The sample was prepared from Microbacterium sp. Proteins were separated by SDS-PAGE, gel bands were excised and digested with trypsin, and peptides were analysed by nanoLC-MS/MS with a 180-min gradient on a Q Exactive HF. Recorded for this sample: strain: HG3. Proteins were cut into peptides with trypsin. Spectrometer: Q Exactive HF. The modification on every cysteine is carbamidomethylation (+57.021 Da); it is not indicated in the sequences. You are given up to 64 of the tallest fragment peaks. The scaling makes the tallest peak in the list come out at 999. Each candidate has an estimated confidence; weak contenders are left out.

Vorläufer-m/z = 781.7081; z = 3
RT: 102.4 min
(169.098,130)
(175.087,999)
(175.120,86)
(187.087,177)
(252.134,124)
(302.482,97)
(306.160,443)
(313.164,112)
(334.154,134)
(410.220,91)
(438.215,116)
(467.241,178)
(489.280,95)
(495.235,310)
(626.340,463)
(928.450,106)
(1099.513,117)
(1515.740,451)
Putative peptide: FWGPPGWPATFTAWDHTVGGR [good, 90%]
Modified residues: none | Error: +0.1 ppm | Intensity explained: 51% | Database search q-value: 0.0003 | Residues whose order the peaks leave open: F1-W2, G3-P4, P5-W7, P8-D15, T17-G20
Fragment ions:
(169.098,130) (internal PA)
(175.087,999) (?)
(175.120,86) (y1)
(187.087,177) (?)
(252.134,124) (internal GPP)
(302.482,97) (?)
(306.160,443) (a2)
(313.164,112) (?)
(334.154,134) (b2)
(410.220,91) (?)
(438.215,116) (internal WGPP)
(467.241,178) (?)
(489.280,95) (y5)
(495.235,310) (?)
(626.340,463) (y6)
(928.450,106) (y17^2)
(1099.513,117) (?)
(1515.740,451) (y14)